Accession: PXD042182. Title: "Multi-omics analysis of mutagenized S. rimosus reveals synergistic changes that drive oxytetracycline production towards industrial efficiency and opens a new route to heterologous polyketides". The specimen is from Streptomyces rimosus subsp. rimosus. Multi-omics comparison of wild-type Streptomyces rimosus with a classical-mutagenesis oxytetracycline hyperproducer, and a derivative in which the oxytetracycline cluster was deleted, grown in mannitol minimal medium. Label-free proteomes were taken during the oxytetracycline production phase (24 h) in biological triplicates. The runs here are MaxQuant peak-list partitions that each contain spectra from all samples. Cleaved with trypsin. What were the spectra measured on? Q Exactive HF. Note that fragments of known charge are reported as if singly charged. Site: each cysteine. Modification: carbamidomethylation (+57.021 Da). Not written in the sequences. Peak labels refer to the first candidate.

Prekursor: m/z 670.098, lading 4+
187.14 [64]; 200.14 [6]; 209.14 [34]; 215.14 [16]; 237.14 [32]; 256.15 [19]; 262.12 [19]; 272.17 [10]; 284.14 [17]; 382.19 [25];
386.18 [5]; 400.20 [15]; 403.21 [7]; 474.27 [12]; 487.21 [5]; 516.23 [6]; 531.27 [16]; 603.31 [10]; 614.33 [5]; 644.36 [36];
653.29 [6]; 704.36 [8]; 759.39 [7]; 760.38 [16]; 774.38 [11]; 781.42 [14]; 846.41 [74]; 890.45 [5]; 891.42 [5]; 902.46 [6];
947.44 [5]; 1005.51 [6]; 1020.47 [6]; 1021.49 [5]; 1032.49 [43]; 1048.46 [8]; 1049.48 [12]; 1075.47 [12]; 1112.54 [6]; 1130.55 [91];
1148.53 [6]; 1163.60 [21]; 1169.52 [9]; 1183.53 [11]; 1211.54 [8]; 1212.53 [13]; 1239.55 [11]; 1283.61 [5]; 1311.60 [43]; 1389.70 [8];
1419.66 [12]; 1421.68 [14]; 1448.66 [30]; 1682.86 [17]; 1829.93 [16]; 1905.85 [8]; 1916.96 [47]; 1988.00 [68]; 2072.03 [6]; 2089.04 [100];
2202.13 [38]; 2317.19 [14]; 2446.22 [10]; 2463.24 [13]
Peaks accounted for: {"y3": 403.21, "y5": 644.36, "y6": 781.42, "y10": 1163.60, "y12": 1389.70, "y14": 1682.86, "y15": 1829.93, "y16": 1916.96, "y17": 1988.00, "y18": 2089.04, "y19": 2202.13, "y21": 2463.24, "b2": 215.14, "y18-NH3": 2072.03, "y21-NH3": 2446.22, "a2": 187.14}
Match: TIFNLTASFHRPEPGVEHQLPMR
Estimated probability: 98%
Calculated monoisotopic mass: 2676.3595 Da | Bonds covered: 12 of 22 | Protein: Acyl-CoA thioesterase 2 (tesB1, A0ABY3YVN0) | Protein positions: 100-122 | Observed mass: 2676.363 Da | Residues whose order the peaks leave open: T1-I2, F3-N4, H10-R11, P12-E13, P14-E17, Q19-L20, P21-R23